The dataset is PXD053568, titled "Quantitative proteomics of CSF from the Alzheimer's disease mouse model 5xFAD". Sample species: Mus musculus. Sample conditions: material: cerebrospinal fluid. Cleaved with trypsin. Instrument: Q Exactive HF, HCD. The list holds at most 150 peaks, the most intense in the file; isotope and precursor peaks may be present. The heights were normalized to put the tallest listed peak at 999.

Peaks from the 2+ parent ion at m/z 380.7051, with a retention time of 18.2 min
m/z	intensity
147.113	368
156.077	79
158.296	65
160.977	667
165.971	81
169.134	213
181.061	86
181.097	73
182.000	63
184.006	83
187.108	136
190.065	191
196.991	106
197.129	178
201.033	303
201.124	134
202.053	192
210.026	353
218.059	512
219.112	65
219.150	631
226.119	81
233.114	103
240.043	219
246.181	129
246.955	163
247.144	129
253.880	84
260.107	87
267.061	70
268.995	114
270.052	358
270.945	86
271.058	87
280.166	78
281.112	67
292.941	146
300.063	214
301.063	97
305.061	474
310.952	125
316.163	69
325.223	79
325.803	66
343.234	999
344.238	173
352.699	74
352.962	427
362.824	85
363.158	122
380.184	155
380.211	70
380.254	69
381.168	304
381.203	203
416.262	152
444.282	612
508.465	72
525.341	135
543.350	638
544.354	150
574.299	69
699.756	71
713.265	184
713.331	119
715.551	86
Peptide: GC[+57.0215]VTPVK - confident
Mods: carbamidomethylation on C2; Elemental formula: C32H57N9O10S; Calculated monoisotopic mass: 759.3949 Da; Error: +1.0 ppm; Explained intensity: 31%; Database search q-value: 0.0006
Marked peaks:
y1+: 147.113
a2+: 190.065
b2+: 218.059
y2+: 246.181
y3-H2O+: 325.223
y3+: 343.234
y3+ isotope: 344.238
y4+: 444.282
y5-H2O+: 525.341
y5+: 543.350
y5+ isotope: 544.354